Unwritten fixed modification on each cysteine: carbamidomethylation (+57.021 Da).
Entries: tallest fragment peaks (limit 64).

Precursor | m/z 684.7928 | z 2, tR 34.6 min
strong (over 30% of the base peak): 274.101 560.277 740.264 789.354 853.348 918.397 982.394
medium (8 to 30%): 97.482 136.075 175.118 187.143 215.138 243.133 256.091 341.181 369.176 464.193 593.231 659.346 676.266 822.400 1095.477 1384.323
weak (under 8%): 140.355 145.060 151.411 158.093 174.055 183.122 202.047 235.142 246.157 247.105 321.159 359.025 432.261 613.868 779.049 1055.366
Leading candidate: GDTLELM[+15.9949]ECER 0.99
Modifications: oxidation on M7 | Formula: C53H89N15O23S2 | Theoretical neutral mass: 1367.5697 Da | Mass error: +1.0 ppm | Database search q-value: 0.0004 | Neutral mass: 1367.571 Da | Order not fixed by the main ion series: G1-T3, C9-E10
Interpreted peaks:
y1 +R 175.118
y3 +CE 464.193
y4 +E 593.231
y5 +M[+15.9949] 740.264
y6 +L 853.348
y7 +E 982.394
y8 +L 1095.477
b3 +GDT 274.101
y1-NH3 158.093
y6-CH4SO 789.354
y7-CH4SO 918.397
b3-H2O 256.091
b4-H2O 369.176
a2 145.060
parent-NH3++ 676.266
TL-CO internal 187.143
TL internal 215.138
LE internal 243.133

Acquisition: Sample: Paramecium tetraurelia. Enzymatic digestion was performed using trypsin. Spectrometer: timsTOF Pro 2.